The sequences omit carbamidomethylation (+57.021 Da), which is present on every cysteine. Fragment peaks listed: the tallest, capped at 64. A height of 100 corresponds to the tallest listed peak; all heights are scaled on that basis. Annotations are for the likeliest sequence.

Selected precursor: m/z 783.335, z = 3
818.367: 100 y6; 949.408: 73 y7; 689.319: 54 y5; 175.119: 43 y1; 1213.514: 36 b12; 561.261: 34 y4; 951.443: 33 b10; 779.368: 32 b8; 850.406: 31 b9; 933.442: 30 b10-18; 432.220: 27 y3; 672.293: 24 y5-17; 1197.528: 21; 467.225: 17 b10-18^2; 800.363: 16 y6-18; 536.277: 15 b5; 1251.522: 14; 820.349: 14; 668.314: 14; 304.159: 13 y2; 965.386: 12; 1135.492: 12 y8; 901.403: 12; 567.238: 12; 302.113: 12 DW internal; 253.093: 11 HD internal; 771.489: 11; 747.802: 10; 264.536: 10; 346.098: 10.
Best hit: LGEVHDGAATM[Oxidation]DWMEQEQER, probability 50%; else IGEVHDGAATM[Oxidation]DWMEQEQER, probability 50%
These differ only by I and L, which have the same mass.
Measured neutral mass: 2346.983 Da

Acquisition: Species: Cupriavidus metallidurans CH34. The sample: medium: Tris-buffered mineral salt medium with sodium gluconate. Proteins were subjected to digestion with trypsin. Measured on Orbitrap Exploris 480 (HCD).